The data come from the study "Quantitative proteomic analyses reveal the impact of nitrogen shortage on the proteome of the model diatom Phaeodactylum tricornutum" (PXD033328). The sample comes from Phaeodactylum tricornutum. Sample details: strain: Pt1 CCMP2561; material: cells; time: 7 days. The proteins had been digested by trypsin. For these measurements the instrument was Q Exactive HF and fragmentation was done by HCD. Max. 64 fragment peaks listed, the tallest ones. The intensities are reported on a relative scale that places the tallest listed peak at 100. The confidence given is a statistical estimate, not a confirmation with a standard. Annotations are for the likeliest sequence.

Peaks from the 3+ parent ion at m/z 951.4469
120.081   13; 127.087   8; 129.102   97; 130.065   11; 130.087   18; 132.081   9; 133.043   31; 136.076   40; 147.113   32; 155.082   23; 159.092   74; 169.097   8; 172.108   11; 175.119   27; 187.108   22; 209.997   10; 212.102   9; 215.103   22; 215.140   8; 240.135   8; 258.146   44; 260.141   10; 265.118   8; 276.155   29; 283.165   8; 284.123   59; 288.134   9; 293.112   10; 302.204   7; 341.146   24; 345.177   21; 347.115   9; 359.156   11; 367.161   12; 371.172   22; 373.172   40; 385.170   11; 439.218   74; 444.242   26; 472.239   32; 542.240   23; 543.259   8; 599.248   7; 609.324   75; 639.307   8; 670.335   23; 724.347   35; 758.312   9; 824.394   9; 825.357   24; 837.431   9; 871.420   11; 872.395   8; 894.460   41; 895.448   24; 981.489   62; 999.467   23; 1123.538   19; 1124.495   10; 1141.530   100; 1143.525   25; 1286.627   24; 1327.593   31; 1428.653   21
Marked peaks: 147.113 (y1 +K), 276.155 (y2 +E), 439.218 (y3 +Y), 609.324 (y5 +GL), 724.347 (y6 +D), 837.431 (y7 +L), 894.460 (y8 +G), 981.489 (y9 +S), 1141.530 (y10 +C[Carbamidomethyl]), 1327.593 (y11 +W), 1428.653 (y12 +T), 215.103 (b2 +VD), 359.156 (b4 +SG), 472.239 (b5 +L), 129.102 (y1-H2O), 130.087 (y1-NH3), 258.146 (y2-H2O), 1124.495 (y10-NH3), 284.123 (b3-H2O), 341.146 (b4-H2O), 187.108 (a2), 444.242 (a5), 127.087 (int(GP-CO)), 155.082 (int(GP)), 212.102 (int(GGP)), 260.141 (int(TW-CO)), 265.118 (int(YE-CO)), 288.134 (int(TW)), 293.112 (int(YE)), 347.115 (int(WC[Carbamidomethyl])), 371.172 (int(PLC[Carbamidomethyl])), 373.172 (int(DSGL)), 385.170 (int(PGET)), 542.240 (int(PLC[Carbamidomethyl]GGG)), 133.043 (immonium C(cam)), 136.076 (immonium Y), 159.092 (immonium W)
First choice: VDSGLKPLC[Carbamidomethyl]GGGPGETWC[Carbamidomethyl]SGLDGLYEK
Match confidence: very high
Alternative assignments: none
Elemental formula: C123H190N32O42S2
Calculated mass: 2851.3157 Da
Explained intensity: 76%
Bonds covered: 14 of 26
Species: Phaeodactylum tricornutum
Precursor neutral mass: 2851.319 Da